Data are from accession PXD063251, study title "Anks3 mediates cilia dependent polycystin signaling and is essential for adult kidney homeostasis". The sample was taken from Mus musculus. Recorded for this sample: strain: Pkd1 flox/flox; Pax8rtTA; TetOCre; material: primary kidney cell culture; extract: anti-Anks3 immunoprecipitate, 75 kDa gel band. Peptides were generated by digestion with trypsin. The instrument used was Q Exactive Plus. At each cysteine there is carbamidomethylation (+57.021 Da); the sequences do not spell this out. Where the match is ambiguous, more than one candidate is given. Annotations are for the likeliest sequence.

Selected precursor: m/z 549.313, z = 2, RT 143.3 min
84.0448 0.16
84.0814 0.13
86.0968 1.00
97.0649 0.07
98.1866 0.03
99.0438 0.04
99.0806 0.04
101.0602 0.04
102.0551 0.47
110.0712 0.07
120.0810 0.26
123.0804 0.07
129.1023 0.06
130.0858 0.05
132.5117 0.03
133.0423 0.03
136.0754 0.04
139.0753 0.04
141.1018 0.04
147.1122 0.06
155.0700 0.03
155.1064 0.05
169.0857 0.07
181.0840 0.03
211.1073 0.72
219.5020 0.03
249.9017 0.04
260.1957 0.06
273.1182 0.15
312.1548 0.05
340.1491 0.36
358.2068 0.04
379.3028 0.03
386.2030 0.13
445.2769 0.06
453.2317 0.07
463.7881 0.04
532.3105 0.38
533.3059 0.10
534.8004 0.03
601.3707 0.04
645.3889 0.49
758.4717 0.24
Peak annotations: 147.11: y(1), 260.20: y(2), 445.28: y(4), 532.31: y(5), 645.39: y(6), 758.47: y(7), 211.11: b(2), 340.15: b(3), 453.23: b(4), 129.10: y(1)-H2O, 130.09: y(1)-NH3, 312.15: a(3), 273.12: int. SNA, 386.20: int. LSNA, 84.04: imm. E-H2O, 84.08: imm. K-NH3, 86.10: imm. L/I, 102.06: imm. E
Peptide call: IN(-nh3)EILSNALK, probability 0.70